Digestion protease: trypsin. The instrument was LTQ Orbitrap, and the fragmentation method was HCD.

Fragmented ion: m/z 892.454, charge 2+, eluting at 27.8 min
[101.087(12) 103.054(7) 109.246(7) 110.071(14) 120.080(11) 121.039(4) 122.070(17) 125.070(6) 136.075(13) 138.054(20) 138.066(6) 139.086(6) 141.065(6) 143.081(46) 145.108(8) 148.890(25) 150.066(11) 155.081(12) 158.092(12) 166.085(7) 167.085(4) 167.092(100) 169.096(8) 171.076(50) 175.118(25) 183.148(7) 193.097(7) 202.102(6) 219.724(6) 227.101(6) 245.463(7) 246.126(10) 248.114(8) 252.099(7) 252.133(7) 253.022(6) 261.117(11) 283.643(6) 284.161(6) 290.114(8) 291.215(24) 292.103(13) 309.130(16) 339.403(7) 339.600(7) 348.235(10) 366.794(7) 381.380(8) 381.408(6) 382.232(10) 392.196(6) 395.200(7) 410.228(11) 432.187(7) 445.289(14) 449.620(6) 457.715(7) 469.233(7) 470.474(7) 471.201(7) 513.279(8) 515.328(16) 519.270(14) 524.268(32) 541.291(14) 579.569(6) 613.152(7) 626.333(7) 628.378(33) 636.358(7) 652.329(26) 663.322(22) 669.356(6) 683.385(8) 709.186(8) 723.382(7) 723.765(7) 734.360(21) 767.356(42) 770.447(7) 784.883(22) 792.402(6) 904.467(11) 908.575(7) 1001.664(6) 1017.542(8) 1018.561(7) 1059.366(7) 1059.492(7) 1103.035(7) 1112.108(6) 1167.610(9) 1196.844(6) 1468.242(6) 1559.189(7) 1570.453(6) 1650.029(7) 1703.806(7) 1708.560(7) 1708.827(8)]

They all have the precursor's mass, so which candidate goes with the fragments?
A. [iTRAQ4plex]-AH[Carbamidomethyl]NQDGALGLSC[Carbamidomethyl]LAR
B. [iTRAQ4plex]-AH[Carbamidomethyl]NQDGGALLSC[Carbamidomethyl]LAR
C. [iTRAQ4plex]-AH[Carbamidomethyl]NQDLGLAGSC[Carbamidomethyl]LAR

Best fit: C
Ion types: b and y; matched: 8 for A, 8 for B and 12 for C.

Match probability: 90%
Interpreted peaks: imm(H) (110.071) | tag ion (145.108) | y1-NH3 (158.092) | y1 (175.118) | a2 (382.232) | b2 (410.228) | b7^2+ (469.233) | y4 (519.270) | b3 (524.268) | b4 (652.329) | y6 (663.322) | y7 (734.360) | b5 (767.356) | y14^2+ (784.883) | y9 (904.467) | y10 (1017.542)